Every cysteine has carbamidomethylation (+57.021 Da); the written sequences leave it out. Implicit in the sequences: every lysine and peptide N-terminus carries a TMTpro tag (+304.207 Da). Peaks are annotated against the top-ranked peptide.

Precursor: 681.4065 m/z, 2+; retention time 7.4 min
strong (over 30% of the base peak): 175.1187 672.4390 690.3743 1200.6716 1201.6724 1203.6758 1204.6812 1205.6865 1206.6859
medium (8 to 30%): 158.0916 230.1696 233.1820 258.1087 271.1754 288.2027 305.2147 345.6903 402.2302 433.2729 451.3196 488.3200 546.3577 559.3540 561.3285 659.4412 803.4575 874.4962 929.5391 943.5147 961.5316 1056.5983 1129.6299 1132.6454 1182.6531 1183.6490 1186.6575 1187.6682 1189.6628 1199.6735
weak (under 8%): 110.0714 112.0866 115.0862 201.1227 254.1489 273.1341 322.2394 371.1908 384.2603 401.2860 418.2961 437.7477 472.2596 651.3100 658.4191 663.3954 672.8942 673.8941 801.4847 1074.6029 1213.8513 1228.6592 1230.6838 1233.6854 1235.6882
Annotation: 175.1187 is y(1) +R, 288.2027 is y(2) +L, 401.2860 is y(3) +L, 488.3200 is y(4) +S, 559.3540 is y(5) +A, 672.4390 is y(6) +L, 801.4847 is y(7) +E, 929.5391 is y(8) +Q, 433.2729 is b(1) +Q, 561.3285 is b(2) +Q, 690.3743 is b(3) +E, 803.4575 is b(4) +L, 874.4962 is b(5) +A, 961.5316 is b(6) +S, 1074.6029 is b(7) +L, 158.0916 is y(1)-NH3, 271.1754 is y(2)-NH3, 384.2603 is y(3)-NH3, 943.5147 is b(6)-H2O, 1056.5983 is b(7)-H2O, 672.8942 is precursor-NH3++, 371.1908 is internal QEL, 112.0866 is immonium R-NH3, 305.2147 is tag ion
Proposed sequence: QQELASLLR (firm, 99%)
Mods: only the fixed ones
Formula: C53[13C]7H105N15[15N]2O18
Calculated mass: 1360.7999 Da
Backbone bonds with an ion: 8 of 8
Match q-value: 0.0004
Protein: Pre-B-cell leukemia transcription factor-interacting protein 1 (PBXIP1, Q96AQ6)
Protein positions: 612-620
Organism: Homo sapiens
Residues the ladder does not order: none

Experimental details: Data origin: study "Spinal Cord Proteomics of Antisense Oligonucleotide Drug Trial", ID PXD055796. Organism of origin: Homo sapiens. Sample conditions: run type: fraction series; material: spinal cord tissue; extract: high-pH reversed-phase peptide fraction; fraction: 86. The digest was prepared with trypsin. These are HCD spectra acquired on Orbitrap Astral.